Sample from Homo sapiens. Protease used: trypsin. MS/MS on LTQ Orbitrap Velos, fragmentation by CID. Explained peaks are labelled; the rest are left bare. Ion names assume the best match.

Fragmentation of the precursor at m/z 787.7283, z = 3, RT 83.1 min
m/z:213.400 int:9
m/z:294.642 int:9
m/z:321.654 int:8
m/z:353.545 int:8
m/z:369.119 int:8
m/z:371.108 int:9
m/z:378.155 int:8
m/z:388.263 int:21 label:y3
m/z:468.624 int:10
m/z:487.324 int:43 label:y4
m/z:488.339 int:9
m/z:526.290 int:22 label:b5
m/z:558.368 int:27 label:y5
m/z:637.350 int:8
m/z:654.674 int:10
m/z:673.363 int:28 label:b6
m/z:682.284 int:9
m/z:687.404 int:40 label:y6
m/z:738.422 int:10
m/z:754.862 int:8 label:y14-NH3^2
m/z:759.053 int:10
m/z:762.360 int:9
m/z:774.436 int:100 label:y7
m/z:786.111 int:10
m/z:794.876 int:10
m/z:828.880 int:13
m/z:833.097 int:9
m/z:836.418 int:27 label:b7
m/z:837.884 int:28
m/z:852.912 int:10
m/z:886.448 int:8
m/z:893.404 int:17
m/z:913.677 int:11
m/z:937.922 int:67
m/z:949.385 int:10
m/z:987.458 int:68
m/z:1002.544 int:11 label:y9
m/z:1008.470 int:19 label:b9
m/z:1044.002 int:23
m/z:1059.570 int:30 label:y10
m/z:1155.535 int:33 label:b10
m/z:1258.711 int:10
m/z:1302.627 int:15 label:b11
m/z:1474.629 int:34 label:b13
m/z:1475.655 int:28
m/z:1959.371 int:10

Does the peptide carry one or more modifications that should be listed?
No, nothing to report.

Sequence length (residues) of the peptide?
Number of residues: 21.

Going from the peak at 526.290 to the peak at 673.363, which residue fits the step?
That is a gap of 147.073, so it matches phenylalanine (F) (residue mass 147.068).

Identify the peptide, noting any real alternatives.
SPIDLFYGDFFGDISEAVIQK
Match confidence: 99%

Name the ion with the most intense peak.
The m/z 774.436 peak is y7, meaning the last 7 residues (SEAVIQK), charge 1+.

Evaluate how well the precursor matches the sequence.
Theoretical m/z 787.7265; mass error +2.3 ppm.

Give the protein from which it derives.
Guanine deaminase (GDA, Q9Y2T3), residues 407 to 427.